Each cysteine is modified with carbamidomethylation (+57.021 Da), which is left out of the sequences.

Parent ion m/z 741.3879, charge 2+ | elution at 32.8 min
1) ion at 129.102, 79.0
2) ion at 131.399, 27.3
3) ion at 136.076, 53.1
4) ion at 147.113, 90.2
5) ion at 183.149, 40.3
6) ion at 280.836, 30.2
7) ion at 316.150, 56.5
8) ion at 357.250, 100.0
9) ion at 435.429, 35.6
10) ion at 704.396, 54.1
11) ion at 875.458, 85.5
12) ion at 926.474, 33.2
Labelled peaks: 147.113: y1 +K; 357.250: y3 +PI; 704.396: y6 +PSY; 875.458: y8 +GN; 316.150: b3 +VTD; 129.102: y1-H2O; 136.076: imm Y
Putative peptide: VTDYKGNPSYPIK [strong, 90%]
Molecular formula: C68H104N16O21; Calculated mass: 1480.7562 Da; Matched intensity: 76%; Bond coverage: 5 of 12; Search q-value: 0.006; Stretches of unproven order: V1-D3, Y4-K5, G6-N7, P8-Y10, P11-I12

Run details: Cleaved with trypsin. The mass spectrometer used was Q Exactive, with HCD as the fragmentation method.